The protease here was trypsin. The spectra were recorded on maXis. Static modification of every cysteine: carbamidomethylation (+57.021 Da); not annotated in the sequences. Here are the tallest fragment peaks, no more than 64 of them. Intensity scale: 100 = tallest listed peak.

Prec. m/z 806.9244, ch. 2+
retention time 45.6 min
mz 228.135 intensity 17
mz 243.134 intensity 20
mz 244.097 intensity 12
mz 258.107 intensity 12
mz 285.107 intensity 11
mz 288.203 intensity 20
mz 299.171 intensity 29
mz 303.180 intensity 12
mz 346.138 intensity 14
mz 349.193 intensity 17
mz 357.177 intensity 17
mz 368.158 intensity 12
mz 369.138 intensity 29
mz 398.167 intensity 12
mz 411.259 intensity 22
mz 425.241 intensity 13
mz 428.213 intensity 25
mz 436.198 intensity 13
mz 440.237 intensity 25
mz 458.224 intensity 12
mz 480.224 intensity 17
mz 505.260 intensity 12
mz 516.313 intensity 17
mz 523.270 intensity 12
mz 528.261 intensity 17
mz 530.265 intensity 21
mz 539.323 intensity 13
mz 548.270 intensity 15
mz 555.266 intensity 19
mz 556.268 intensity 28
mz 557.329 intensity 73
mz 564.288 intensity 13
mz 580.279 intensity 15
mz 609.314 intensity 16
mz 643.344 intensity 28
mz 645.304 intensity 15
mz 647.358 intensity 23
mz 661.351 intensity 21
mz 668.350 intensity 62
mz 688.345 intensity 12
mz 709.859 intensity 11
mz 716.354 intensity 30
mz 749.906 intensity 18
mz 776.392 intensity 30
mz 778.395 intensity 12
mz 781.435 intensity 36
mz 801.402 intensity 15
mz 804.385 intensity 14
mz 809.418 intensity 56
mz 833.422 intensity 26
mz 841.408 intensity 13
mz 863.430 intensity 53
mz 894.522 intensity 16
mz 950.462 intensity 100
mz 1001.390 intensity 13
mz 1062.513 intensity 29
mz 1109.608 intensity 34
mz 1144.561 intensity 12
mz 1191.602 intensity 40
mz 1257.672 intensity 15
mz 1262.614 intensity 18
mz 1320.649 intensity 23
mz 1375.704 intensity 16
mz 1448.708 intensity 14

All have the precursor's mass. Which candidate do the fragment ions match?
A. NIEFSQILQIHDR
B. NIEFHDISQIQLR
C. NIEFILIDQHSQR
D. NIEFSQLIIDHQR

Pick D, NIEFSQLIIDHQR.

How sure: 99%
Identified fragments: {"y_5": 668.350, "y_6": 781.435, "y_9": 1109.608, "y_3": 440.237, "y_4": 555.266, "y_12 2+": 749.906, "b_2": 228.135, "b_3": 357.177, "y_7": 894.522, "y_2": 303.180}